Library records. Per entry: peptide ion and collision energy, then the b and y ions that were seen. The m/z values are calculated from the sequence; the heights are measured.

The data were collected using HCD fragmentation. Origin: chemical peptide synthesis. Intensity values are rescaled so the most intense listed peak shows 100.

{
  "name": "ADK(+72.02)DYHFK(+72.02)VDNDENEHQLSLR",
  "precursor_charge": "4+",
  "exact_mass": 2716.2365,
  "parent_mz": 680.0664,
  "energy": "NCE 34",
  "mass": [175.119,187.071,288.203,375.235,377.222,387.187,401.672,441.743,488.319,498.765,502.214,563.286,575.264,616.378,620.799,665.278,677.821,684.996,735.334,739.350,753.437,777.693,784.869,802.337,844.398,882.479,882.740,884.927,949.405,958.461,996.522,1026.990,1108.522,1125.565,1149.521,1240.592,1354.635,1469.661,1568.730],
  "ab": [40,34,12,60,37,30,5,8,59,20,10,25,6,100,14,5,30,32,64,14,76,29,45,15,40,35,32,27,14,23,31,9,5,19,11,11,9,19,11],
  "ion": ["y1","b2","y2","y3","y6++","b3","b6++","y7++","y4","y8++","b4","y9++","b8++","y5","y10++","b5","y11++","y16+++","y12++","y17+++","y6","y18+++","y13++","b6","y19+++","y7","y20+++","y14++","b7","y15++","y8","y16++","y17++","y9","b8","y10","y11","y12","y13"]
}

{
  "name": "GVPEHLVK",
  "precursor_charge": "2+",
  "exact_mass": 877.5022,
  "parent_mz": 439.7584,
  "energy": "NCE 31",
  "mass": [147.113,157.097,246.181,248.666,359.265,361.713,496.324,625.367,722.420],
  "ab": [17,13,5,2,6,100,23,17,59],
  "ion": ["y1","b2","y2","y4++","y3","y6++","y4","y5","y6"]
}

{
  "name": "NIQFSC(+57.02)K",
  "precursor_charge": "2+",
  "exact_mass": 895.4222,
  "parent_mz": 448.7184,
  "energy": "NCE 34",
  "mass": [147.113,228.134,307.143,356.193,394.175,541.244,669.302,782.387],
  "ab": [35,29,90,6,100,73,55,4],
  "ion": ["y1","b2","y2","b3","y3","y4","y5","y6"]
}

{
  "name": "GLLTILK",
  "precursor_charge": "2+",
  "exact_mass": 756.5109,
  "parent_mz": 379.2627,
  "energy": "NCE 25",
  "mass": [147.113,171.113,260.197,284.197,294.210,350.752,373.281,385.245,474.329,587.413],
  "ab": [7,27,14,4,8,2,8,2,37,100],
  "ion": ["y1","b2","y2","b3","y5++","y6++","y3","b4","y4","y5"]
}

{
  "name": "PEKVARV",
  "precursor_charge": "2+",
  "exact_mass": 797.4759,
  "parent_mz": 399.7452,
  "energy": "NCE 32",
  "mass": [118.086,227.103,274.187,286.698,341.206,345.224,351.219,355.198,444.293,454.266,572.388,701.430],
  "ab": [2,25,3,5,3,30,2,4,50,3,100,89],
  "ion": ["y1","b2","y2","y5++","b6++","y3","y6++","b3","y4","b4","y5","y6"]
}

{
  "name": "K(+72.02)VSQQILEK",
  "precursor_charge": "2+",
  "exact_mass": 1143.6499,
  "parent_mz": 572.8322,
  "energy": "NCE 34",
  "mass": [147.113,258.145,276.155,300.192,387.224,389.239,502.324,515.282,630.382,643.341,756.425,758.441,845.473,869.509,944.541],
  "ab": [16,12,10,14,7,20,10,2,7,6,3,6,100,1,19],
  "ion": ["y1","b4++","y2","b2","b3","y3","y4","b4","y5","b5","b6","y6","y7","b7","y8"]
}

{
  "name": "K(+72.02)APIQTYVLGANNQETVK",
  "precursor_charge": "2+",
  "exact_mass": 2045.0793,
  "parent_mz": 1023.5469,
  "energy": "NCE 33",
  "mass": [147.113,272.160,347.229,369.213,476.271,482.297,604.330,718.373,832.416,903.453,960.474,1073.559,1172.627,1335.690,1436.738,1564.797],
  "ab": [14,32,16,27,8,10,16,8,22,16,100,75,32,23,18,7],
  "ion": ["y1","b2","y3","b3","y4","b4","y5","y6","y7","y8","y9","y10","y11","y12","y13","y14"]
}

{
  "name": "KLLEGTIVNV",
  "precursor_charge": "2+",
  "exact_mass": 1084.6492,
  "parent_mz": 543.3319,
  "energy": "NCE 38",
  "mass": [118.086,232.129,242.186,331.198,355.270,484.313,541.334,642.382,755.466,854.535,968.578],
  "ab": [31,68,5,3,17,13,12,68,100,25,6],
  "ion": ["y1","y2","b2","y3","b3","b4","b5","b6","b7","b8","b9"]
}